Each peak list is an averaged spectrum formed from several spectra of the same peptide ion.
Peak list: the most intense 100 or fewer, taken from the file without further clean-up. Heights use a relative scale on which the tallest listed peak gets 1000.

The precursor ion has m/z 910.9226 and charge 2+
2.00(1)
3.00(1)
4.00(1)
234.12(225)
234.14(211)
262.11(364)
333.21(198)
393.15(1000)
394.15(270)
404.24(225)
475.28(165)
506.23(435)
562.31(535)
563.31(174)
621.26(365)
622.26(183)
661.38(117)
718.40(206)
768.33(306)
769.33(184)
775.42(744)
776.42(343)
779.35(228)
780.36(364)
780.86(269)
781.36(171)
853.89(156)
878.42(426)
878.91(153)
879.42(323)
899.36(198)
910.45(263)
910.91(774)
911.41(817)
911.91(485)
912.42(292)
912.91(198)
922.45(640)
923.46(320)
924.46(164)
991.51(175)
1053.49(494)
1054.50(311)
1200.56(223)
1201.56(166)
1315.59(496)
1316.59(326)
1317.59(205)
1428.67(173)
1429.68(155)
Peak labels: y2+ 234.14; y3+ 333.21; y4+ 404.24; y5+ 475.28; y6+ 562.31; y7+ 661.38; y8+ 718.40; y9+ 775.42; y10+ 922.45; y11+ 1053.49; y12+ 1200.56; y13+ 1315.59; y14+ 1428.67; y15++ 780.36; y16++ 853.89; b2+ 262.11; b3+ 393.15; b4+ 506.23; b5+ 621.26; b6+ 768.33; b7+ 899.36; a2+ 234.12; precursor-CH4SO++ 878.91; precursor++ 910.91; b3+ 13C 394.15; y6+ 13C 563.31; b5+ 13C 622.26; b6+ 13C 769.33; y9+ 13C 776.42; y15++ 13C 780.86; y15++ 13C2 781.36; precursor++ 13C 911.41; precursor++ 13C2 911.91; precursor++ 13C3 912.42; y10+ 13C 923.46; y10+ 13C2 924.46; y11+ 13C 1054.50; y12+ 13C 1201.56; y13+ 13C 1316.59; y13+ 13C2 1317.59; y14+ 13C 1429.68
Top candidate: NFMIDFMM[Oxidation]GGVSAAVSK
Probability: 0.99
Not ruled out: none in contention
Modified residues: oxidation on M8
Theoretical neutral mass: 1819.8307 Da
Matched intensity: 89%
Residues whose order the peaks leave open: S16-K17

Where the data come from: Organism(s): Zea mays. Fragmentation = CID.